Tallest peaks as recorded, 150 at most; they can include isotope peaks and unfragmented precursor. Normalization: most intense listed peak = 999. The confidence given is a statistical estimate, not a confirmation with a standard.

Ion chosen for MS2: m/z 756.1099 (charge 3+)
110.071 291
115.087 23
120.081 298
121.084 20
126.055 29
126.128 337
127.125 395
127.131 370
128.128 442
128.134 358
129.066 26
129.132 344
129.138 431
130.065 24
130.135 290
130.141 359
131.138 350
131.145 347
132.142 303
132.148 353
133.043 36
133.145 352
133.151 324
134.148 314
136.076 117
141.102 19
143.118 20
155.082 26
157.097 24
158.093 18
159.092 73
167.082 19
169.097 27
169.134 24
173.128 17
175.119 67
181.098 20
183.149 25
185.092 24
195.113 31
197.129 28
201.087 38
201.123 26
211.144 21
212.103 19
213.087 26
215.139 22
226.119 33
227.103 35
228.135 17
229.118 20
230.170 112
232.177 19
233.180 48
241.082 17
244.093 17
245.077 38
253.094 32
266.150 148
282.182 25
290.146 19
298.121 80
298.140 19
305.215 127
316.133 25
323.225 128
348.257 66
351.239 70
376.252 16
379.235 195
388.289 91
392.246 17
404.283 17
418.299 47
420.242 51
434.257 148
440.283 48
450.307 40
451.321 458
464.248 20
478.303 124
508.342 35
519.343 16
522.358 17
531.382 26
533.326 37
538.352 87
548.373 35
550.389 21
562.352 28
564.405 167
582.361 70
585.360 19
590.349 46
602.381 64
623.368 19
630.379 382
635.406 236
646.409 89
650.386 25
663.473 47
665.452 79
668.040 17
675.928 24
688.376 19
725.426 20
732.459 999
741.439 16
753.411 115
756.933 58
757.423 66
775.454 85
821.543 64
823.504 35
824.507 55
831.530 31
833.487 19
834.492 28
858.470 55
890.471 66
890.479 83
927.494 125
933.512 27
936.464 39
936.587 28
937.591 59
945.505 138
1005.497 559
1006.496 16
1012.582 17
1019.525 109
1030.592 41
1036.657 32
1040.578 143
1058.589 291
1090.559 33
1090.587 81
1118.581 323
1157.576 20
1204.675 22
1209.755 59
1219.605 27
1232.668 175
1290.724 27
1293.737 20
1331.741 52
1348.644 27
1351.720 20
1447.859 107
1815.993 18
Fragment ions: Imm-H = 110.071, reporter ion = 126.128, reporter ion = 127.125, reporter ion = 127.131, reporter ion = 128.128, reporter ion = 128.134, reporter ion = 129.132, reporter ion = 129.138, reporter ion = 130.135, reporter ion = 130.141, reporter ion = 131.138, reporter ion = 131.145, reporter ion = 132.142, reporter ion = 132.148, Imm-C(cam) = 133.043, reporter ion = 133.145, reporter ion = 133.151, reporter ion = 134.148, Imm-Y = 136.076, intact tag = 305.215, a1 = 392.246, b1 = 420.242, y1 = 451.321, b2 = 533.326, a3 = 562.352, y2 = 564.405, b3 = 590.349, y3 = 663.473, b4 = 753.411, y4 = 823.504, b5 = 890.471, y5 = 936.587, b6 = 1005.497, b6 iso1 = 1006.496, a7 = 1090.587, b7 = 1118.581, b13 = 1815.993
Sequence: (tmtpro)-DIGYHDILVLC(cam)VLK(tmtpro) [very high]
PTMs: a TMTpro tag on the N-terminus, carbamidomethylation on C11 and a TMTpro tag on K14
Elemental formula: C92[13C]14H174N20[15N]4O27S
Precursor error: +1.2 ppm
Share of listed intensity explained: 54%
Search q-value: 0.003
Neutral mass: 2265.308 Da
Apparently also in the isolation window: (tmtpro)-DLIEDEAEEVGVTLK(tmtpro), 3+, precursor 756.75. Ions: b3 = 646.409, y3 = 665.452, b4 = 775.454, y5 = 821.543, b5 = 890.479, b6 = 1019.525, b7 = 1090.559, b8 = 1219.605, b9 = 1348.644

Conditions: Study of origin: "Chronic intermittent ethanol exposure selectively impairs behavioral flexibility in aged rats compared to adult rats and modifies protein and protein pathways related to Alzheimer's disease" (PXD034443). Sample origin: Rattus norvegicus. Sample details: material: hippocampus; time: young adult (8 weeks old at start); tmt mix: ethanol gavage and water gavage rats; fraction: 11. Digestion was done with trypsin. Data were collected on Q Exactive HF.